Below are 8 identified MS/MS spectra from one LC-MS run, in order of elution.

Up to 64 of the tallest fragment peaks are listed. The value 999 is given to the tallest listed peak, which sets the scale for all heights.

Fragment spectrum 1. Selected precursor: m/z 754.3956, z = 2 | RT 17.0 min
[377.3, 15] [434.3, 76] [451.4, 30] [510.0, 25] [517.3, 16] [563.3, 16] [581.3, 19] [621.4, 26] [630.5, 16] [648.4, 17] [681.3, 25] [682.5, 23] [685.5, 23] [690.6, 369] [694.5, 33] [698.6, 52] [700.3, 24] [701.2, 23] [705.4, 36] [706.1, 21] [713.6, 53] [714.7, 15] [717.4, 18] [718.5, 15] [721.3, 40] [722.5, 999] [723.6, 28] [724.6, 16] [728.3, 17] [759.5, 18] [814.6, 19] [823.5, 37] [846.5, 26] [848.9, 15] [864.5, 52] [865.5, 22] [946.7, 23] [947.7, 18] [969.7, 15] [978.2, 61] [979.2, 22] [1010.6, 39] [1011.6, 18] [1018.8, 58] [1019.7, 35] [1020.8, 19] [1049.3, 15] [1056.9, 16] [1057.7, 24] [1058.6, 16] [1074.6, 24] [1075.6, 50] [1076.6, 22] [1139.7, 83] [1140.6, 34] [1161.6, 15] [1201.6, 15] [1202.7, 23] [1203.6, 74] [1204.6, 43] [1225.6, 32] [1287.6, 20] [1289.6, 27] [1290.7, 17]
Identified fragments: 451.4: y1 | 685.5: y3 | 1074.6: y6 | 694.5: b3 | 823.5: b4
Call: [iTRAQ8plex]-EM[Oxidation]IESM[Oxidation]K[iTRAQ8plex] (90%)
Precursor error: -7.7 ppm
Bond coverage: 4 of 6

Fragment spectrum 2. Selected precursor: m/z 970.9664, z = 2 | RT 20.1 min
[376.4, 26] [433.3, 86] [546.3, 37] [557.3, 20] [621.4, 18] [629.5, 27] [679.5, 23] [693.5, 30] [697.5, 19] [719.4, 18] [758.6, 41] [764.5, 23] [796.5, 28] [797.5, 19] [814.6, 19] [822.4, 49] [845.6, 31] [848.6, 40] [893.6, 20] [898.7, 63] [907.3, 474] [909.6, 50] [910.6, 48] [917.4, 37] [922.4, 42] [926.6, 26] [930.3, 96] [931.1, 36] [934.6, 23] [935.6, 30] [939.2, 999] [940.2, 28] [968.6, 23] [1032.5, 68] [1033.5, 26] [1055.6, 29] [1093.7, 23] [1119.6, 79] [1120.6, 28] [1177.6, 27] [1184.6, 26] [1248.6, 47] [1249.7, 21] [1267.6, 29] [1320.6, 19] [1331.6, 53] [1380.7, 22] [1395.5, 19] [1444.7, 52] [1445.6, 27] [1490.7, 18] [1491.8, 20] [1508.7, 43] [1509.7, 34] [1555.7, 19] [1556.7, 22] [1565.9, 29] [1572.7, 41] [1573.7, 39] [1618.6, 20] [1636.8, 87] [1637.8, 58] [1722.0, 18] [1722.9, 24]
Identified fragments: 621.4: y5 | 935.6: y8 | 1032.5: y9 | 1119.6: y10 | 1248.6: y11 | 1508.7: y13 | 433.3: b1 | 546.3: b2 | 693.5: b3 | 822.4: b4 | 909.6: b5 | 1320.6: b9 | 917.4: y8-H2O | 1490.7: y13-H2O | 1491.8: y13-NH3 | 1033.5: y9 M+1 | 1120.6: y10 M+1 | 1249.7: y11 M+1 | 1509.7: y13 M+1
Call: [iTRAQ8plex]-QLM[Oxidation]ESPANEM[Oxidation]TPTR (90%)
Precursor error: -5.3 ppm
Bond coverage: 7 of 13

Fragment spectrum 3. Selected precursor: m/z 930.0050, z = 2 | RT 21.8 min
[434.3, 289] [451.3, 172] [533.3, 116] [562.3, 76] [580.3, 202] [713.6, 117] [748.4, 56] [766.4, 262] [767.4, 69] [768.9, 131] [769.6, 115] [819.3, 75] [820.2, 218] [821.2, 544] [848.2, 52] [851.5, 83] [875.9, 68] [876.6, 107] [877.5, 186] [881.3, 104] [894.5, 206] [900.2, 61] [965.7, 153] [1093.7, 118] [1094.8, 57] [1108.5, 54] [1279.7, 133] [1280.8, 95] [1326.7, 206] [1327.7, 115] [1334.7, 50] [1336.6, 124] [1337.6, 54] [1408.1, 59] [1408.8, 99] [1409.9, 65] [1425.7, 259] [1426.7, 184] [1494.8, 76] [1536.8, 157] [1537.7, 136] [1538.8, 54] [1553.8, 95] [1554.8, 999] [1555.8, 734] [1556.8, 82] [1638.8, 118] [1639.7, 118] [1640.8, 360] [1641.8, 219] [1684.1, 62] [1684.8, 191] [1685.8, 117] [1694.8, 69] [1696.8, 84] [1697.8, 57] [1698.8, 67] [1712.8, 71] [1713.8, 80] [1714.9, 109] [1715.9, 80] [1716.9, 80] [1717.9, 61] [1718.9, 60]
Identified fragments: 451.3: y3 | 580.3: y4 | 766.4: y6 | 894.5: y7 | 1326.7: y8 | 1425.7: y9 | 713.6: y9++ | 434.3: b1 | 533.3: b2 | 965.7: b3 | 1093.7: b4 | 1279.7: b6 | 1408.8: b7 | 1684.8: b9 | 562.3: y4-H2O | 748.4: y6-H2O | 877.5: y7-NH3 | 767.4: y6 M+1 | 1094.8: b4 M+1 | 1280.8: b6 M+1 | 1327.7: y8 M+1 | 1409.9: b7 M+1 | 1426.7: y9 M+1 | 1685.8: b9 M+1
Call: [iTRAQ8plex]-EVK[iTRAQ8plex]QGEEFER (99%)
Precursor error: -4.9 ppm
Bond coverage: 7 of 9

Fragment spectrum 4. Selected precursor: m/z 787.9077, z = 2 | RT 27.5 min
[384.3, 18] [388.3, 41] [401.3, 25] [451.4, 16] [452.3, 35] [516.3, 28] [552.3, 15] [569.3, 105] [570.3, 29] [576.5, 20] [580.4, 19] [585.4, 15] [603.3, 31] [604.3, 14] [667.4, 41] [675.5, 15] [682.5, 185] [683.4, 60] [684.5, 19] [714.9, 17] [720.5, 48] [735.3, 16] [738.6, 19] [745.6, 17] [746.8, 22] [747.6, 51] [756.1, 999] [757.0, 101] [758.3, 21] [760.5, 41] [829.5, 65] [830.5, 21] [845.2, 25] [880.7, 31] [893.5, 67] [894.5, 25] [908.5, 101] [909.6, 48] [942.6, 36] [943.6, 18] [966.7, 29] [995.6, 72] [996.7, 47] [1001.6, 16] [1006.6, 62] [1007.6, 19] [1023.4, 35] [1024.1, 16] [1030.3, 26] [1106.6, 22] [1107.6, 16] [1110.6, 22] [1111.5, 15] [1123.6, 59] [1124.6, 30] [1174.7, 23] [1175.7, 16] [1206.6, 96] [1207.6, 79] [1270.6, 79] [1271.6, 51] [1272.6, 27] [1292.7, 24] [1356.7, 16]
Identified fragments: 401.3: y3 | 569.3: y5 | 682.5: y6 | 908.5: y8 | 995.6: y9 | 1123.6: y10 | 452.3: b1 | 667.4: b3 | 893.5: b5 | 1006.6: b6 | 1174.7: b8 | 1106.6: y10-NH3 | 570.3: y5 M+1 | 683.4: y6 M+1 | 894.5: b5 M+1 | 909.6: y8 M+1 | 996.7: y9 M+1 | 1007.6: b6 M+1 | 1107.6: y10-NH3 M+1 | 1124.6: y10 M+1 | 1175.7: b8 M+1
Call: [iTRAQ8plex]-M[Oxidation]QSPELPAPER (99%)
Precursor error: -4.3 ppm
Bond coverage: 6 of 10

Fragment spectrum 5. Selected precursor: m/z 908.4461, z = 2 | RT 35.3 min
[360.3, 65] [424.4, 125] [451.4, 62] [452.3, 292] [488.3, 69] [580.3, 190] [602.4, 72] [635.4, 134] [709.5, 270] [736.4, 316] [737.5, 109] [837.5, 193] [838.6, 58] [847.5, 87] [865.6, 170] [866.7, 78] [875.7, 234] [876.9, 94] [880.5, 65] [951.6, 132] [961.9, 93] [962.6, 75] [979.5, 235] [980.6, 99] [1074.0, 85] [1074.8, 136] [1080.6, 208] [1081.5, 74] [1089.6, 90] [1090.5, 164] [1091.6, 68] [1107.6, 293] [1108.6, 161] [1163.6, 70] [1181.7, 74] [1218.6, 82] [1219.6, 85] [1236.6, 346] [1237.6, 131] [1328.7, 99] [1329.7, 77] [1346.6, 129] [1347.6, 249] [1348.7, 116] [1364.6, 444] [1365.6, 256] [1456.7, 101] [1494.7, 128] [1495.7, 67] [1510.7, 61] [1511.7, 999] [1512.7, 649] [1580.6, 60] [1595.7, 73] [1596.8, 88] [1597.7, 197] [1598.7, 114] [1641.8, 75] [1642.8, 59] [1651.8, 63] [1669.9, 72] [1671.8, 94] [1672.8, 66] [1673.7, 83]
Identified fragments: 360.3: y3 | 488.3: y4 | 635.4: y5 | 736.4: y6 | 865.6: y7 | 979.5: y8 | 1107.6: y9 | 1236.6: y10 | 1364.6: y11 | 452.3: b1 | 580.3: b2 | 709.5: b3 | 837.5: b4 | 951.6: b5 | 1080.6: b6 | 1181.7: b7 | 1328.7: b8 | 1456.7: b9 | 1641.8: b11 | 847.5: y7-H2O | 962.6: y8-NH3 | 1089.6: y9-H2O | 1090.5: y9-NH3 | 1218.6: y10-H2O | 1219.6: y10-NH3 | 1346.6: y11-H2O | 1347.6: y11-NH3 | 1163.6: b7-H2O | 1510.7: b10-NH3 | 424.4: a1 or y7-H2O++ | 737.5: y6 M+1 | 838.6: b4 M+1 | 866.7: y7 M+1 | 980.6: y8 M+1 | 1081.5: b6 M+1 | 1091.6: y9-NH3 M+1 | 1108.6: y9 M+1 | 1237.6: y10 M+1 | 1329.7: b8 M+1 | 1348.7: y11-NH3 M+1 | 1365.6: y11 M+1 | 1642.8: b11 M+1
Call: [iTRAQ8plex]-FQEQNETFQANR (99%)
Precursor error: -4.3 ppm
Bond coverage: 10 of 11

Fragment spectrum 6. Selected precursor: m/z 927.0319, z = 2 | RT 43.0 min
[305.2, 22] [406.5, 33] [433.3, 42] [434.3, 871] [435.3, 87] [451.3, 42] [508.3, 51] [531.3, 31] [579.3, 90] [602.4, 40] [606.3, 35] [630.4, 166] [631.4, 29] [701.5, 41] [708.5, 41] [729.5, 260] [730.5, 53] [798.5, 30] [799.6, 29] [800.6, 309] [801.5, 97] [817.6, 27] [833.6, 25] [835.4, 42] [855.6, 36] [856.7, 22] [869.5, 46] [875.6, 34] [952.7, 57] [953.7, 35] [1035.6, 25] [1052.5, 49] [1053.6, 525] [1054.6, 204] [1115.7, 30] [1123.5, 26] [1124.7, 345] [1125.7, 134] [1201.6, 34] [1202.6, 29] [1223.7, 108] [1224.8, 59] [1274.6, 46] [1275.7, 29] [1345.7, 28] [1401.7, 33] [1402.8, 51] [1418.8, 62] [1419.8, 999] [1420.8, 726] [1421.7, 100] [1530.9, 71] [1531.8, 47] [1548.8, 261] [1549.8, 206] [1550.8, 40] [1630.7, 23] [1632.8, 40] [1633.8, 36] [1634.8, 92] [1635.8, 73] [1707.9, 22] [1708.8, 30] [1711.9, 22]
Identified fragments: 451.3: y1 | 508.3: y2 | 579.3: y3 | 708.5: y4 | 855.6: y5 | 1053.6: y7 | 1124.7: y8 | 1223.7: y9 | 1419.8: y11 | 434.3: b1 | 531.3: b2 | 630.4: b3 | 729.5: b4 | 800.6: b5 | 1274.6: b9 | 1345.7: b10 | 433.3: y1-H2O | 1035.6: y7-H2O | 602.4: a3 | 701.5: a4 | 435.3: b1 M+1 | 631.4: b3 M+1 | 730.5: b4 M+1 | 801.5: b5 M+1 | 856.7: y5 M+1 | 1054.6: y7 M+1 | 1125.7: y8 M+1 | 1224.8: y9 M+1 | 1275.7: b9 M+1 | 1420.8: y11 M+1
Call: [iTRAQ8plex]-EPVVAPTFEAGK[iTRAQ8plex] (99%)
Precursor error: -3.4 ppm
Bond coverage: 10 of 11

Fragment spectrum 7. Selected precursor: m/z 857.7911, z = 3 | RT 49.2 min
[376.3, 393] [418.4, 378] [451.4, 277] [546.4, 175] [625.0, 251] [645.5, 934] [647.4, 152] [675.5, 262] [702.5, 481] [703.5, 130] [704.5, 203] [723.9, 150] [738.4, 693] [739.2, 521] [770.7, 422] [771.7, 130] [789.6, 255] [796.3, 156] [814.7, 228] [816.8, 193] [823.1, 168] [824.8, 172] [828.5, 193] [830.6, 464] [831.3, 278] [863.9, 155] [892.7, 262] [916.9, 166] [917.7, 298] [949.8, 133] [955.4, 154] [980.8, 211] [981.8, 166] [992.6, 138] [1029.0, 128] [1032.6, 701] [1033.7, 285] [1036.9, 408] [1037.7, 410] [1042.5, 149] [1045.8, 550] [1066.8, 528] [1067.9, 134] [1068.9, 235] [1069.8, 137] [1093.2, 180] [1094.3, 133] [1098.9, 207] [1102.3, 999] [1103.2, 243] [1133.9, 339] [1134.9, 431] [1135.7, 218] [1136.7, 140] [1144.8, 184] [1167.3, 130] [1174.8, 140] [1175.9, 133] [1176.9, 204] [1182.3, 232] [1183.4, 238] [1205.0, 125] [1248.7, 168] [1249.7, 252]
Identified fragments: 376.3: y3 | 770.7: y10++ | 892.7: y12++ | 418.4: b1 | 546.4: b2 | 675.5: b3 | 917.7: b5 | 1032.6: b6 | 1098.9: b13++ | 1033.7: b6 M+1
Call: [iTRAQ8plex]-IQELEDM[Oxidation]LAK[iTRAQ8plex]ERDNSR (98%)
Precursor error: -2.7 ppm
Bond coverage: 7 of 15

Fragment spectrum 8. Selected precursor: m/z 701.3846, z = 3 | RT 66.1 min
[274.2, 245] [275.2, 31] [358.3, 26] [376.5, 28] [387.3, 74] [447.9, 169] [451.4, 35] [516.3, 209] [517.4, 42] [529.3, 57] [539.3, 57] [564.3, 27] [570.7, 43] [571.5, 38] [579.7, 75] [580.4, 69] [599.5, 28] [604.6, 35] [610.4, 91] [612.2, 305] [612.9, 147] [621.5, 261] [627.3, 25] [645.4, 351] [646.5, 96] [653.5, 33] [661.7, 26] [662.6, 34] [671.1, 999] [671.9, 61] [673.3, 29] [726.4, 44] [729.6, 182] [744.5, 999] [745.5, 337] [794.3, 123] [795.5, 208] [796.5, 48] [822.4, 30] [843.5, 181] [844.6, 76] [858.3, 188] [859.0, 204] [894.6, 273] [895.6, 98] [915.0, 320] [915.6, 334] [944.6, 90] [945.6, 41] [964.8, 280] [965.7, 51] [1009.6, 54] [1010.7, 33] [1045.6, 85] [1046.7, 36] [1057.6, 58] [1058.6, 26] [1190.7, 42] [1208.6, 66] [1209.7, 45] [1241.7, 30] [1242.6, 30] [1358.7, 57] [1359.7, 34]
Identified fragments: 274.2: y2 | 387.3: y3 | 516.3: y4 | 645.4: y5 | 744.5: y6 | 843.5: y7 | 944.6: y8 | 1045.6: y9 | 1208.6: y10 | 539.3: b2 | 610.4: b3 | 795.5: b5 | 894.6: b6 | 447.9: b6++ | 1057.6: b7 | 1358.7: b10 | 729.6: b11++ | 794.3: b12++ | 858.3: b13++ | 915.0: b14++ | 964.8: b15++ | 726.4: y6-H2O | 1190.7: y10-H2O | 1241.7: b9-H2O | 621.5: b9-H2O++ | 671.1: b10-H2O++ | 517.4: y4 M+1 | 646.5: y5 M+1 | 745.5: y6 M+1 | 796.5: b5 M+1 | 844.6: y7 M+1 | 895.6: b6 M+1 | 945.6: y8 M+1 | 1046.7: y9 M+1 | 1058.6: b7 M+1 | 1209.7: y10 M+1 | 1359.7: b10 M+1
Call: [iTRAQ8plex]-AYAANVYTTVVEELVR (99%)
Precursor error: -2.0 ppm
Bond coverage: 13 of 15

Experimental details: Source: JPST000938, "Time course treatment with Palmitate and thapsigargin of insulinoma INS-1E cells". The sample was obtained from Rattus rattus. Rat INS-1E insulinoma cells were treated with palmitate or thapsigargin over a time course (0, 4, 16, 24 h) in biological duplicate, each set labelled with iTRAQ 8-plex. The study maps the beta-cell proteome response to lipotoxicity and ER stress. Experimental condition: material: INS-1E insulinoma cells; strain: INS-1E. The peptides come from proteins digested with trypsin. Instrument: LTQ Orbitrap Velos, CID. Fragment tolerance: 0.5 m/z.